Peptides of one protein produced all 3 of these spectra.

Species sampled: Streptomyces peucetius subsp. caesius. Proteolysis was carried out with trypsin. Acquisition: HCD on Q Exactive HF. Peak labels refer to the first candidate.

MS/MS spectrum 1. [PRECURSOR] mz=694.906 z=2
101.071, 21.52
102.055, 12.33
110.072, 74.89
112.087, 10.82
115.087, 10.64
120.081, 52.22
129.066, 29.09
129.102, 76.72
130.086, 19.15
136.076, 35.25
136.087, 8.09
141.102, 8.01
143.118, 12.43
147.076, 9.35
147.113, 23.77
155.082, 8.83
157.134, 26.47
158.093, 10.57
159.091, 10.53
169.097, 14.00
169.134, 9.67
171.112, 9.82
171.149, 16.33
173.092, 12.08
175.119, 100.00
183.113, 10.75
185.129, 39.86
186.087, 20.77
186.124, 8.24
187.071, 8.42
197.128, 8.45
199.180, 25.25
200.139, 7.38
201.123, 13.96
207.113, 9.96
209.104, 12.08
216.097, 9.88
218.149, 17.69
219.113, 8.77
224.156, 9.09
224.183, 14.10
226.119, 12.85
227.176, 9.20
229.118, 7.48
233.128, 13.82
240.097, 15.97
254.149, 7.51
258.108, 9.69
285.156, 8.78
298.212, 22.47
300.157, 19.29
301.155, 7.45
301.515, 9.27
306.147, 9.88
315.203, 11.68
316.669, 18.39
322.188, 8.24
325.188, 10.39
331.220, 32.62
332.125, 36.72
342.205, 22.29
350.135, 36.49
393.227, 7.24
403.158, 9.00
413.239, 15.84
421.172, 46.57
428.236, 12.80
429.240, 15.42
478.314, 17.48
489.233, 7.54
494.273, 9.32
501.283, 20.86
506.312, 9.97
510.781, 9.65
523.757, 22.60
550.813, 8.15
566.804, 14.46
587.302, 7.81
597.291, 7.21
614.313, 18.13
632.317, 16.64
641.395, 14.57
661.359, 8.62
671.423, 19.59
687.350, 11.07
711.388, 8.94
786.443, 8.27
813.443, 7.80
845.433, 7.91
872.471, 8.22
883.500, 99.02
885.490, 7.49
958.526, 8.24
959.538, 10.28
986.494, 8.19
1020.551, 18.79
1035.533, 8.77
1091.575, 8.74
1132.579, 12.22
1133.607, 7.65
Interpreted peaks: imm. Q at 101.071, imm. H at 110.072, imm. R-NH3 at 112.087, a2 at 157.134, y1-NH3 at 158.093, y1 at 175.119, b2 at 185.129, b3 at 298.212, int LAH at 322.188, a5 at 478.314, b5 at 506.312, y9(2+) at 510.781, y6 at 671.423, y7 at 786.443, y8 at 883.500, b9 at 959.538, y9 at 1020.551, y10 at 1091.575
Proposed peptides:
1) ALLAHPDQLAALR (confidence 99%)

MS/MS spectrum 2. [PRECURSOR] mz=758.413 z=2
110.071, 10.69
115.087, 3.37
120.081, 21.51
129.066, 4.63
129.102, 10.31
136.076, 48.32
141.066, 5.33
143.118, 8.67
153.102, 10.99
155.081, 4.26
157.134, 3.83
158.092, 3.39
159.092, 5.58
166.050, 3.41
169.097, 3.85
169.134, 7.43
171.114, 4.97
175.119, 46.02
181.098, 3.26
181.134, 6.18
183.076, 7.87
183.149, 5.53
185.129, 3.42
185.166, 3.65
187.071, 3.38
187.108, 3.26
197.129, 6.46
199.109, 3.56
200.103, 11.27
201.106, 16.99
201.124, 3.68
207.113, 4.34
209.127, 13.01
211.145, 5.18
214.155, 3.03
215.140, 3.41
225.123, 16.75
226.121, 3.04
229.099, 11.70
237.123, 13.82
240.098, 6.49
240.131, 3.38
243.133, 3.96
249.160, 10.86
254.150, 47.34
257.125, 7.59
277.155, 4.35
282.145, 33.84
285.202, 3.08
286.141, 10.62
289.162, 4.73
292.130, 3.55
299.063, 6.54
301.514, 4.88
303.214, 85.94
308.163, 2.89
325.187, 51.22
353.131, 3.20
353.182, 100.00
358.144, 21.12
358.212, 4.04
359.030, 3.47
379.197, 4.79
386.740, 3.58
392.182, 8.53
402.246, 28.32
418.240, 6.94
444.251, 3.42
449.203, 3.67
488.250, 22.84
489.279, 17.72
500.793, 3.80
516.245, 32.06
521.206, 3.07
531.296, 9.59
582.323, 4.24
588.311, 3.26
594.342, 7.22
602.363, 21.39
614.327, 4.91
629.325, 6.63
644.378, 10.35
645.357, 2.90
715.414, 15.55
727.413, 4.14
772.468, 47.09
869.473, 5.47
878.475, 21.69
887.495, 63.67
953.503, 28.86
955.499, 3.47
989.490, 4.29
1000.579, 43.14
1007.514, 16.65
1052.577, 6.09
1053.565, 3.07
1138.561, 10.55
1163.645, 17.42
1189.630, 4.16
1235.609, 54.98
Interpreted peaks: int GA at 129.066, imm. Y at 136.076, int LG-CO at 143.118, int IA-CO at 157.134, y1-NH3 at 158.092, int LG at 171.114, y1 at 175.119, int IA at 185.129, int AD at 187.071, a2 at 197.129, b2-H2O at 207.113, b2 at 225.123, int YL-CO at 249.160, a3 at 254.150, int YL at 277.155, b3 at 282.145, y2-H2O at 285.202, int LDG at 286.141, int GAY at 292.130, y2 at 303.214, a4 at 325.187, b4 at 353.182, y7(2+) at 386.740, int YLD at 392.182, y3 at 418.240, y8(2+) at 444.251, int YLDG at 449.203, a5 at 488.250, y4 at 489.279, y9(2+) at 500.793, b5 at 516.245, y10(2+) at 582.323, y5 at 602.363, b6 at 629.325, y7 at 772.468, y8 at 887.495, y9 at 1000.579, y10 at 1163.645
Proposed peptides:
1) [Gln->pyro-Glu]-QLGAYLDGLIADKR (confidence 99%)
Probable co-eluting peptide: AQGLDLEPLFHVPELPDGAVR (3+), giving b2 at 200.103, b3 at 257.125, y4 at 402.246, y6 at 614.327, y7 at 727.413, y9 at 953.503, y10 at 1052.577, y11 at 1189.630

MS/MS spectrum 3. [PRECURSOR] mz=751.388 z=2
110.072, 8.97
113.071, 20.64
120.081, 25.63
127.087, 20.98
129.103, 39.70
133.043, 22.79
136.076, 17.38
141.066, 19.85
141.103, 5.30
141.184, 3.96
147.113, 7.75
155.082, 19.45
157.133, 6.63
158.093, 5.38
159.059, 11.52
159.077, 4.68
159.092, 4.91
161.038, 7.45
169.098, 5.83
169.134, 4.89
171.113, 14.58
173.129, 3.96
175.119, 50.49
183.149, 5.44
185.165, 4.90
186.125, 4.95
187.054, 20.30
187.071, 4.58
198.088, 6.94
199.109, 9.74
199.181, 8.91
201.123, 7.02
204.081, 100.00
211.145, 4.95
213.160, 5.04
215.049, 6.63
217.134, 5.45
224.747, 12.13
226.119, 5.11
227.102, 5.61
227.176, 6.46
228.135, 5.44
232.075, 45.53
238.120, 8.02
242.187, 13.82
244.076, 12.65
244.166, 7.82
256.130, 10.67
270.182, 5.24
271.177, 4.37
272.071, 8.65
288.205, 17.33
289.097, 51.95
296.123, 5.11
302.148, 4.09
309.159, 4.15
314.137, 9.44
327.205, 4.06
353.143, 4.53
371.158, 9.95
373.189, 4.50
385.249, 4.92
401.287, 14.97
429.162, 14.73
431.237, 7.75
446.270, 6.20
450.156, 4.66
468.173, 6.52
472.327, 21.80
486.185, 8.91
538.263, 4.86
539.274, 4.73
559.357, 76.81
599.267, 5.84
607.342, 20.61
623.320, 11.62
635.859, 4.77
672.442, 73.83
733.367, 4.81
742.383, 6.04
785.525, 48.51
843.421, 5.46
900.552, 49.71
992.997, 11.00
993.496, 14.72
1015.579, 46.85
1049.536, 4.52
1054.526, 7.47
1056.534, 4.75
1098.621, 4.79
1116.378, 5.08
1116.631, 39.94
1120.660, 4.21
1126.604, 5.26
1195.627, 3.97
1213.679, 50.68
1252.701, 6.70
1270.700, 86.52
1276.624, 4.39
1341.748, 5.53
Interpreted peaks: int GP-CO at 127.087, a1 at 133.043, int SA-H2O at 141.066, int GP at 155.082, y1-NH3 at 158.093, int SA at 159.077, int PT-CO at 171.113, int LS-CO at 173.129, y1 at 175.119, int PT at 199.109, int LL-CO at 199.181, int LS at 201.123, a2 at 204.081, int AGP at 226.119, int LL at 227.176, b2 at 232.075, int GPT-H2O at 238.120, int GPT at 256.130, y2-NH3 at 271.177, y2 at 288.205, b3 at 289.097, int PTD-H2O at 296.123, int PTD at 314.137, int GPTD at 371.158, y3 at 401.287, int PTDD at 429.162, y4 at 472.327, y5 at 559.357, y11(2+) at 607.342, y12(2+) at 635.859, y6 at 672.442, p-H2O(2+) at 742.383, y7 at 785.525, y8 at 900.552, y9 at 1015.579, y10-H2O at 1098.621, y10 at 1116.631, y11 at 1213.679, y12-H2O at 1252.701, y12 at 1270.700, y13 at 1341.748
Proposed peptides:
1) C[Carbamidomethyl]AGPTDDLLSALIR (confidence 99%)

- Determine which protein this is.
  Putative cytochrome P450 (cyp0854, Q70AR3).

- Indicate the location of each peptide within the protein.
  QLGAYLDGLIADKR (179-192), CAGPTDDLLSALIR (193-206), ALLAHPDQLAALR (245-257).

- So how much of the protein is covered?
  41 of 392 residues; coverage 10%.